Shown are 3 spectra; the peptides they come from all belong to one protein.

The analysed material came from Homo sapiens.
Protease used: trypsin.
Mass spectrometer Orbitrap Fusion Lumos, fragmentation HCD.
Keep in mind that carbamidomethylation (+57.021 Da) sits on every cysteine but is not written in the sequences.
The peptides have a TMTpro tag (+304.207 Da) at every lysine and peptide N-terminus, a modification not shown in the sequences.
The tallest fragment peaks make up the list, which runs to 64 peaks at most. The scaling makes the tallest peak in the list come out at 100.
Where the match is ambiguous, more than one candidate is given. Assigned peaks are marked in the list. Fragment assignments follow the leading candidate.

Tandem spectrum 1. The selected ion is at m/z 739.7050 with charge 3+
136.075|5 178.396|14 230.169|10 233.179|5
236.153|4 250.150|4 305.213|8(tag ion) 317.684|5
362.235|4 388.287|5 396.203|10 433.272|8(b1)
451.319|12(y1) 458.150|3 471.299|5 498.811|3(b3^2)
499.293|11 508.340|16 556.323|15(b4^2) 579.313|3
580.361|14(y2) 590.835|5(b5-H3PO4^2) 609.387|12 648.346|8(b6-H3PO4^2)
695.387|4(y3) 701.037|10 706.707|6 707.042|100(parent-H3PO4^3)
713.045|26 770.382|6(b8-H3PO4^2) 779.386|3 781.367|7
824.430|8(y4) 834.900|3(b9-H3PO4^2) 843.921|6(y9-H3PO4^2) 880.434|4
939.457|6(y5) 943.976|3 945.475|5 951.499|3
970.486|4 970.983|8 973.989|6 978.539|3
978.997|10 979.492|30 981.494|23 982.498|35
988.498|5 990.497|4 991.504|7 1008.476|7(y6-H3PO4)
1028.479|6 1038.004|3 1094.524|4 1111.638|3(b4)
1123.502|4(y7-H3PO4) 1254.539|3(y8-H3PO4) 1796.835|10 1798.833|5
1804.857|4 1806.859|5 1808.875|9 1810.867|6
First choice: QKMDS(ph)DEDEK
Confidence in the match: 99%
Alternatives: none

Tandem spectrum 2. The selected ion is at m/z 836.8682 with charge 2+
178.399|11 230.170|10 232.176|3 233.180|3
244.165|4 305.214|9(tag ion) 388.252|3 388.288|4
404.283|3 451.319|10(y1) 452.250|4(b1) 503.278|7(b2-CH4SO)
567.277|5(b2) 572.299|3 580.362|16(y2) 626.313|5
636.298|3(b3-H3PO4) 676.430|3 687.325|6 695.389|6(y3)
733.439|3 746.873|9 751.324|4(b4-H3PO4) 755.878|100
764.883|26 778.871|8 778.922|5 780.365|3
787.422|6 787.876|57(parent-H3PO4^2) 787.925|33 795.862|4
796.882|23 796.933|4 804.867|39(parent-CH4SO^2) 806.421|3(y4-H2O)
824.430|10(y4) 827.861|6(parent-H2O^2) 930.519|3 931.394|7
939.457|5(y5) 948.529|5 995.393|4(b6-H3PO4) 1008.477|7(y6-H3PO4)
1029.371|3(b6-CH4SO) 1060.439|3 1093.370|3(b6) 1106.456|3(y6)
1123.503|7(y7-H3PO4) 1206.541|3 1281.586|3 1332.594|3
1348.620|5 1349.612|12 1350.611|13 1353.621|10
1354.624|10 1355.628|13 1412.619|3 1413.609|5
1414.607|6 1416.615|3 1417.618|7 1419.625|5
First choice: M(ox)DS(ph)DEDEK
Confidence in the match: 99%
Alternatives: none

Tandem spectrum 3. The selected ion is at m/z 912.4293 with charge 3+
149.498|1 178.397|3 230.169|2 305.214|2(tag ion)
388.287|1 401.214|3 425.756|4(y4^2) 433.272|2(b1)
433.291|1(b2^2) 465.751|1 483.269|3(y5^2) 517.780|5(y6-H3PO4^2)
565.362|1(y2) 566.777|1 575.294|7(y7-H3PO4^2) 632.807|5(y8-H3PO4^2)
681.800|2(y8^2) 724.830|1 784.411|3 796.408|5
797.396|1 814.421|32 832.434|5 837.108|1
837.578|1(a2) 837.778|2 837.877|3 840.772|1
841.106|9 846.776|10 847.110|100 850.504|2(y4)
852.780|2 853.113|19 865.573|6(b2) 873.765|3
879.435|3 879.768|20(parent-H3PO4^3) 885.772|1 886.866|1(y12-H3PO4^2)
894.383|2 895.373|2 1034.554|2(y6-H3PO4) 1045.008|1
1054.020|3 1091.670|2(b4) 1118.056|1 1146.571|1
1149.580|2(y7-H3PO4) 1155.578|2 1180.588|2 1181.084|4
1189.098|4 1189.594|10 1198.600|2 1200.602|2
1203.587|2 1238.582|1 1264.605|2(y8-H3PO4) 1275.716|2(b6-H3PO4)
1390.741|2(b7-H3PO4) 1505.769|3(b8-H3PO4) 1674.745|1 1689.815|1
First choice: QKPES(ph)DDDS(ph)DRENK
Confidence in the match: 99%
Alternatives: none

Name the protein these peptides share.
Protein IWS1 homolog (IWS1, Q96ST2).

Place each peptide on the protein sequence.
QKPESDDDSDRENK (325-338), QKMDSDEDEK (373-382), MDSDEDEK (375-382).

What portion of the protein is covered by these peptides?
Covered residues: 24/819 (3%).